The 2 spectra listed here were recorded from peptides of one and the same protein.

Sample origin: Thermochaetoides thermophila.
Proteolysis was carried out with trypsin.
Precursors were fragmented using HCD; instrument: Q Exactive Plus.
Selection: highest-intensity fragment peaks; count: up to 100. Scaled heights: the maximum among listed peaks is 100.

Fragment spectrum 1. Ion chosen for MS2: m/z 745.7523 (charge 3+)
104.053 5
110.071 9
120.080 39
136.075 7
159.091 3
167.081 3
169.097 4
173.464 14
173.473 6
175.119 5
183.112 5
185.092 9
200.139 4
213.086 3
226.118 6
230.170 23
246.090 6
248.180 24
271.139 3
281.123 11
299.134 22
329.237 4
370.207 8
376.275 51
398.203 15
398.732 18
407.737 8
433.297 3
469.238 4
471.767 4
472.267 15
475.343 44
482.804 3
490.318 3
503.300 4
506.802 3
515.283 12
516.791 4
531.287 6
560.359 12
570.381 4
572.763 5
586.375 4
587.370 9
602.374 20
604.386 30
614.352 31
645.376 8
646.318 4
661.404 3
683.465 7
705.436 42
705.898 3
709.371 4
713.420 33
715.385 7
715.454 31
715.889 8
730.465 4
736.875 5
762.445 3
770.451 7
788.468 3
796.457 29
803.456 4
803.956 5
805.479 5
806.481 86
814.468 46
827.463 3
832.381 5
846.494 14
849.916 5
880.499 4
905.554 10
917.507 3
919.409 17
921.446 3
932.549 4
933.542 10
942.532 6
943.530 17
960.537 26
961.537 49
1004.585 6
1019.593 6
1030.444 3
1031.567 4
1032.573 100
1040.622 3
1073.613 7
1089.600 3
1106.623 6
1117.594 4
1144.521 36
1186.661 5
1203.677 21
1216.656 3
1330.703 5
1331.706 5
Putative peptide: [TMT6plex]-PGMVVTFAPSNVTTEVK[TMT6plex] (99%)
Fragment assignments: 104.053: Imm-M, 120.080: Imm-F, 167.081: int(PS-18), 169.097: int(AP), 185.092: int(PS), 230.170: tag ion, 281.123: int(PSN-18), 299.134: int(PSN), 376.275: y1, 398.203: int(PSNV), 475.343: y2, 515.283: b3, 586.375: y3-18, 604.386: y3, 614.352: b4, 705.436: y4, 713.420: b5, 788.468: y5-18, 796.457: b6-18, 806.481: y5, 814.468: b6, 905.554: y6, 917.507: y15-18^2, 933.542: a7, 943.530: b7-18, 961.537: b7, 1004.585: a8, 1019.593: y7, 1032.573: b8, 1089.600: y8-17, 1106.623: y8, 1203.677: y9, 1216.656: b10, 1330.703: b11, 1331.706: b11 iso1

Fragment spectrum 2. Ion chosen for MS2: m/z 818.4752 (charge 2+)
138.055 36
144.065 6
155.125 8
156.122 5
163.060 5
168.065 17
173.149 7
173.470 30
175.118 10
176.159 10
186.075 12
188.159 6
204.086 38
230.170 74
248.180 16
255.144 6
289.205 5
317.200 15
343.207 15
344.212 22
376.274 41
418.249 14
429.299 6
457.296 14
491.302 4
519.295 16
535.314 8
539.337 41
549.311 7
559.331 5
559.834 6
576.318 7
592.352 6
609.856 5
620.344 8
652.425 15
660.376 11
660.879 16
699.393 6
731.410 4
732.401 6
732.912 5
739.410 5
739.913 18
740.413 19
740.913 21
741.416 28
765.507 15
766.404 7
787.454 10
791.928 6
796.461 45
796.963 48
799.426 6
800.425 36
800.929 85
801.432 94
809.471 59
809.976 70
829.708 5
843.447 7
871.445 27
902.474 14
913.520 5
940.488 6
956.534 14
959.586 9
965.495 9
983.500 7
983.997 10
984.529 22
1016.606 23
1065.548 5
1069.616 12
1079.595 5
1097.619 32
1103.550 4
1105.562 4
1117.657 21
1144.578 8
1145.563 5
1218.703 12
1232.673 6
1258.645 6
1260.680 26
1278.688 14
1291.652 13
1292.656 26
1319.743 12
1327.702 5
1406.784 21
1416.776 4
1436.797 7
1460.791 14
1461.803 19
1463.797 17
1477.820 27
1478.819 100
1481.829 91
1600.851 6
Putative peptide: [TMT6plex]-STTTGH[Carbamidomethyl]LIYK[TMT6plex] (90%)
Fragment assignments: 230.170: tag ion, 289.205: a1, 317.200: b1, 376.274: y1, 418.249: b2, 491.302: a3, 519.295: b3, 539.337: y2, 549.311: b8^2, 559.331: y7^2, 559.834: y7^2 iso1, 592.352: a4, 609.856: y8^2, 620.344: b4, 652.425: y3, 660.376: y9^2, 660.879: y9^2 iso1, 765.507: y4, 809.471: prec-18^2, 809.976: prec-18^2 iso1, 843.447: a6, 871.445: b6, 956.534: a7, 959.586: y5, 984.529: b7, 1016.606: y6, 1069.616: a8, 1079.595: b8-18, 1097.619: b8, 1117.657: y7, 1218.703: y8, 1232.673: a9, 1260.680: b9, 1319.743: y9

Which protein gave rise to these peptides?
Elongation factor 1-alpha (CTHT_0012210, G0S136, Chaetomium thermophilum).

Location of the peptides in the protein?
STTTGHLIYK (22-31), PGMVVTFAPSNVTTEVK (273-289).

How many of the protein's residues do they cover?
Covered residues: 27/460 (6%).